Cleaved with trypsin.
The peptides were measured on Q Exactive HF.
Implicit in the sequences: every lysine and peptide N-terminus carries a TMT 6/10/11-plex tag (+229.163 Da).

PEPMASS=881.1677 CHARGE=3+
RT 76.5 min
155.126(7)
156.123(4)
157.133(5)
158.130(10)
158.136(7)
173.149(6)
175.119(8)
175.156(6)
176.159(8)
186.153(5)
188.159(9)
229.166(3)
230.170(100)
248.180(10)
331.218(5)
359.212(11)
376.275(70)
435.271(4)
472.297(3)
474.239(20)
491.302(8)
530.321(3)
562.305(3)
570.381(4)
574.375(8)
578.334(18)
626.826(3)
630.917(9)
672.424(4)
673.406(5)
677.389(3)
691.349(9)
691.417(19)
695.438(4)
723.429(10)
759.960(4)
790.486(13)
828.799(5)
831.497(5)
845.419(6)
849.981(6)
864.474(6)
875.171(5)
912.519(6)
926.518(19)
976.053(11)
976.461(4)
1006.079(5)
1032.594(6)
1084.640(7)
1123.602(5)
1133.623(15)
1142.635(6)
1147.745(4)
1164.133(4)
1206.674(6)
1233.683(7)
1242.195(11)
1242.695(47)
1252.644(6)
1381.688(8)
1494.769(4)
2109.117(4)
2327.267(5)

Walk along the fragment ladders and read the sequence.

For precursor m/z 881.1677 and charge 3+: neutral mass 2640.481 Da.

y series, read from the C-terminus, beginning at water plus a proton (19.018):
y1 376.275: +357.257 = K(+229.16)
y2 491.302: +115.027 = D
y3 578.334: +87.032 = S
y4 691.417: +113.083 = L/I
y5 790.486: +99.069 = V
y6 1147.745: +357.259 = K(+229.16)
Remaining mass between the last y ion and MH+: 1493.74 = residues left unassigned

The b-ion series, read from the N-terminus, with a start of 1.007 (one proton):
b1 359.212: +358.205 = E with the terminal +229.16
b2 474.239: +115.027 = D
b3 831.497: +357.258 = K(+229.16)
b5 1123.602: +292.105 = a gap (could be E + Y, in either order)
b6 1252.644: +129.042 = E
b7 1381.688: +129.044 = E
b8 1494.769: +113.081 = L/I

These singly charged ions give only part of the sequence: EDK[gap 292.105]EELKVLSDK. L stands for leucine or isoleucine, which have the same mass.

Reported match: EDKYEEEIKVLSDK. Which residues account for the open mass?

- YE: calculated 292.106, observed 292.105
Its calculated mass is 2640.503 Da, and the precursor gives 2640.481.

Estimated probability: 0.99
Annotated peaks: 230.170 cleaved tag, 376.275 y1, 474.239 b2, 691.417 y4, 926.518 b9^2, 578.334 y3, 1133.623 b13^2, 790.486 y5, 359.212 b1, 976.053 b10^2, 723.429 y12^3, 630.917 y7^2, 691.349 b7^2, 491.302 y2, 1381.688 b7, 574.375 y6^2, 1084.640 y12^2, 1252.644 b6, 1032.594 b11^2, 875.171 precursor-H2O^3, 673.406 y4-H2O, 831.497 b3, 331.218 a1, 1123.602 b5, 759.960 y9^2, 695.438 y8^2, 1147.745 y6, 1494.769 b8, 626.826 b6^2, 562.305 b5^2